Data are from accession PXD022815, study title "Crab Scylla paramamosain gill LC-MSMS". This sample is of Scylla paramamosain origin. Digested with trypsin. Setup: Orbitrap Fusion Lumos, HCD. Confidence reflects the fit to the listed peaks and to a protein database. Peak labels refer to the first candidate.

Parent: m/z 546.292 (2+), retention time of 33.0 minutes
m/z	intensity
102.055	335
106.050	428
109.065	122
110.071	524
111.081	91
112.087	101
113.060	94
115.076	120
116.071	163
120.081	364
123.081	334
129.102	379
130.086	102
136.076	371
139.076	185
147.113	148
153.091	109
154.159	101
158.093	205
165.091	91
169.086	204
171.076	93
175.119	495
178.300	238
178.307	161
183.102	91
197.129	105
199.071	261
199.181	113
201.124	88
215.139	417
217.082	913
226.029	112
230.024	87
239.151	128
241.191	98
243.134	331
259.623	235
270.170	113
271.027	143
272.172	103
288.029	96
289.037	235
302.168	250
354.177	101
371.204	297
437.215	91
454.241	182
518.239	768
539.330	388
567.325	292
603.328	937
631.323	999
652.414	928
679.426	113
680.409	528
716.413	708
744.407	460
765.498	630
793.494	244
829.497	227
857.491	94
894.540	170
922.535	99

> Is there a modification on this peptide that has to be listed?
Modified: yes (oxidation on M4).

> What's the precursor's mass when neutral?
1090.569 Da, from (m/z − 1.00728) × 2.

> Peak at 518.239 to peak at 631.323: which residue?
The gap comes to 113.084. The residue that fits is leucine or isoleucine (L/I), residue mass 113.084.

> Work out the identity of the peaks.
106.050 -> y1; 371.204 -> b3; 518.239 -> b4; 259.623 -> b4^2+; 631.323 -> b5; 744.407 -> b6; 857.491 -> b7; 217.082 -> y2-H2O; 239.151 -> b2-NH3; 354.177 -> b3-NH3; 454.241 -> b4-CH4SO; 567.325 -> b5-CH4SO; 680.409 -> b6-CH4SO; 793.494 -> b7-CH4SO; 922.535 -> b8-CH4SO; 603.328 -> a5; 716.413 -> a6; 829.497 -> a7; 102.055 -> immonium E; 112.087 -> immonium R-NH3

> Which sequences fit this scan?
VRDM[+15.9949]LILES (firm)

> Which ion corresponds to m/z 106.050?
Ion: y1. m/z: 106.050. Corresponds to the last residue (S), charge 1+.

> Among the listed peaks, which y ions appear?
y1.

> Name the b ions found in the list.
b3, b4, b5, b6 and b7.